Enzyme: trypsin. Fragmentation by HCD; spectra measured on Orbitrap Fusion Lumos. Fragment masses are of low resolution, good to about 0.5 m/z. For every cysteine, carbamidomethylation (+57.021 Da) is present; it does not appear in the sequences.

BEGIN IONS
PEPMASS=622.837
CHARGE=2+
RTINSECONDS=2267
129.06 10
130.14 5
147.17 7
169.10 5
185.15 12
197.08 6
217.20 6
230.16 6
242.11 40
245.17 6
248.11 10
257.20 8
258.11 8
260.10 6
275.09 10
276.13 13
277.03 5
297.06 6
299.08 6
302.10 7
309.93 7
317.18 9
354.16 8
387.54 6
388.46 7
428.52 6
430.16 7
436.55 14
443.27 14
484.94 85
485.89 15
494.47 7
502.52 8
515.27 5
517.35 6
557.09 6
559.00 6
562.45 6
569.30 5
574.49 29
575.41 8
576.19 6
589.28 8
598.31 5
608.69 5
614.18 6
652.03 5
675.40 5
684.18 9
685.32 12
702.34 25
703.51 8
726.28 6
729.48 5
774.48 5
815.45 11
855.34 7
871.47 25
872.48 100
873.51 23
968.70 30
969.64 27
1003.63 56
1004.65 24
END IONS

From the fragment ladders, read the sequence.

For precursor m/z 622.837 and charge 2+: neutral mass 1243.659 Da.

y series, reading in from the C-terminus, initial value water plus a proton (19.018):
y1 147.17: +128.15 = K/Q
y2 275.09: +127.92 = K/Q
y4 517.35: +242.26 = a mass that would fit E + L/I, or K/Q + N
y5 574.49: +57.14 = G
y6 702.34: +127.85 = K/Q
y7 815.45: +113.11 = L/I
y8 872.48: +57.03 = G
y9 1003.63: +131.15 = M
From the last y ion up to MH+: 241.04 = a mass that would fit K/Q + L/I

The b series is read from the N-terminus and starts from a proton (1.007):
b(n) 129.06: +128.05 = a mass that would fit K/Q, or A + G
b(n) 242.11: +113.05 = L/I
b(n) 430.16: +188.05 = a mass that would fit G + M, or S + T

Sequence with mass gaps: [128.05]LMGL(K/Q)G[242.26](K/Q)(K/Q). Each L may be isoleucine.

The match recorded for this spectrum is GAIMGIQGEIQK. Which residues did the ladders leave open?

- GA: calculated 128.059, observed 128.05
- EI: calculated 242.127, observed 242.26
Whole peptide: calculated 1243.659 Da, measured 1243.659.

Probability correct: 99%
Matched peaks: 129.06 (b2); 147.17 (y1); 242.11 (b3); 257.20 (y2-H2O); 275.09 (y2); 430.16 (b5); 515.27 (a6); 517.35 (y4); 559.00 (y10^2); 574.49 (y5); 575.41 (y5 iso1); 685.32 (y6-NH3); 702.34 (y6); 703.51 (y6 iso1); 815.45 (y7); 872.48 (y8); 873.51 (y8 iso1); 1003.63 (y9); 1004.65 (y9 iso1)